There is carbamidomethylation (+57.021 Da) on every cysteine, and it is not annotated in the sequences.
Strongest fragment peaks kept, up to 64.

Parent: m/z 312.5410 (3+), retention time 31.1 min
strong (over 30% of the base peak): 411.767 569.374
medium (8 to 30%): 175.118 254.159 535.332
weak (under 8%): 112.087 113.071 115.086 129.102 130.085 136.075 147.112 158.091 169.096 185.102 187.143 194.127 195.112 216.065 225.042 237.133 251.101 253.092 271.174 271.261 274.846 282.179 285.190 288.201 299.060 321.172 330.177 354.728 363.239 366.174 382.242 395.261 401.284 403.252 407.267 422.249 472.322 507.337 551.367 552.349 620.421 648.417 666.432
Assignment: IPRPALLR
Match probability: 99%
Modified residues: none
Protein's organism: Homo sapiens
Measured neutral mass: 934.601 Da
Order not fixed by the main ion series: none
Matched peaks:
112.087	immonium R-NH3
158.091	y1-NH3
169.096	int(PA)
175.118	y1
254.159	int(PR)
271.174	y2-NH3
274.846	y7 3+
282.179	int(PAL)
285.190	y5 2+
288.201	y2
354.728	y6-NH3 2+
363.239	y6 2+
395.261	int(PALL)
401.284	y3
403.252	y7-NH3 2+
411.767	y7 2+
422.249	int(PRPA)
472.322	y4
507.337	a5
535.332	b5
552.349	y5-NH3
569.374	y5
620.421	a6
648.417	b6

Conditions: Material from Homo sapiens was analysed. The technique used to fragment the peptides was HCD.